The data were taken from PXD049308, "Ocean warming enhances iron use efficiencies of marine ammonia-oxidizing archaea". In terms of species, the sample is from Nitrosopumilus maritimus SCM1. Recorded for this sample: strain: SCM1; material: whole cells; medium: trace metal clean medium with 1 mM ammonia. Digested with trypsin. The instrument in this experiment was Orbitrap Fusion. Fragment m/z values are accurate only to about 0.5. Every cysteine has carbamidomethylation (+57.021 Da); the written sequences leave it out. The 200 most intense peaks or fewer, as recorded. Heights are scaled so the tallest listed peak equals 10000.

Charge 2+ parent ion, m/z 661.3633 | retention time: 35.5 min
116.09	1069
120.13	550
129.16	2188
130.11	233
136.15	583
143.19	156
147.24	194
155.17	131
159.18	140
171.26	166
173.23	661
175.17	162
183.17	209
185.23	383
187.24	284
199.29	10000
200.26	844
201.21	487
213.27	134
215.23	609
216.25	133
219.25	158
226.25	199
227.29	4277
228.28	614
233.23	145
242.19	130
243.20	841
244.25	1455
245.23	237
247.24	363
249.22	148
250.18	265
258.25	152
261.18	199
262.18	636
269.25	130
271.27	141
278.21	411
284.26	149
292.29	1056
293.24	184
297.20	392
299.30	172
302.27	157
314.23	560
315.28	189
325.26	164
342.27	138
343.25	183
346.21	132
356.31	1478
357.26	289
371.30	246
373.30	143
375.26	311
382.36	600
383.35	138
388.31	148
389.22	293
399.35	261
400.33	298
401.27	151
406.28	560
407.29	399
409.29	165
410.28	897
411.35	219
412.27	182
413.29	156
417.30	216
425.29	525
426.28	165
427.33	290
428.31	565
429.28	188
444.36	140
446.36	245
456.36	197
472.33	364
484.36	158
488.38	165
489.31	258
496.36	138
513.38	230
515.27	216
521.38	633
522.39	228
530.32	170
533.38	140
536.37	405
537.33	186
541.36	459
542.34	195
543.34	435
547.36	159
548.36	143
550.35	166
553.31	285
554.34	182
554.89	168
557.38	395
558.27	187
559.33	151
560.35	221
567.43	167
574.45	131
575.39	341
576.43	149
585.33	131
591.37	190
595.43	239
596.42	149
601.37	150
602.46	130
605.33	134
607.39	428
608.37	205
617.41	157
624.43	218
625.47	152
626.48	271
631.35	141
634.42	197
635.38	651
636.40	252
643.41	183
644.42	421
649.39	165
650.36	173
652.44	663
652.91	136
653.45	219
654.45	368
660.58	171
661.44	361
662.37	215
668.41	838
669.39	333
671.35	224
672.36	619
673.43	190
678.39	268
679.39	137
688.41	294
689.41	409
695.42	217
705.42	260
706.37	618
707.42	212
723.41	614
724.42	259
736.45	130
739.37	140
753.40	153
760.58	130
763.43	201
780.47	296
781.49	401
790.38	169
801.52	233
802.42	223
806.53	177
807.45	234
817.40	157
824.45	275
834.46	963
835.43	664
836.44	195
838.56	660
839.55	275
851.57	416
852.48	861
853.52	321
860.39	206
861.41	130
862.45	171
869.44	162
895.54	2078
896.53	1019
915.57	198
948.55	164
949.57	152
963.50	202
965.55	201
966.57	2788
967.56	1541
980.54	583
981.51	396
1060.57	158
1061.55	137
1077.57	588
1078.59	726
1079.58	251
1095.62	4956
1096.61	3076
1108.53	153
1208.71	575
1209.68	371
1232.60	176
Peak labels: 116.09 [y1 +P], 244.25 [y2 +K], 407.29 [y3 +Y], 521.38 [y4 +N], 668.41 [y5 +F], 781.49 [y6 +L], 838.56 [y7 +G], 895.54 [y8 +G], 966.57 [y9 +A], 1095.62 [y10 +E], 1208.71 [y11 +I], 227.29 [b2 +II], 356.31 [b3 +E], 427.33 [b4 +A], 541.36 [b6 +GG], 654.45 [b7 +L], 801.52 [b8 +F], 1077.57 [y10-H2O], 410.28 [b4-NH3], 199.29 [a2], 399.35 [a4], 120.13 [Imm-F], 136.15 [Imm-Y], 357.26 [b3 isotope], 411.35 [b4-NH3 isotope], 522.39 [y4 isotope], 542.34 [b6 isotope], 669.39 [y5 isotope], 839.55 [y7 isotope], 896.53 [y8 isotope], 967.56 [y9 isotope], 1096.61 [y10 isotope], 1209.68 [y11 isotope]
Leading candidate: IIEAGGLFNYKP
Conf.: 0.99
Competing matches: none
Calculated monoisotopic mass: 1320.7078 Da
Intensity explained: 48%
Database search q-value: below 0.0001
Source protein: 3-isopropylmalate dehydratase, small subunit (Nmar_0421, A9A5B8)
Taxon: Nitrosopumilus maritimus
Observed mass: 1320.712 Da
Order taken from the database: none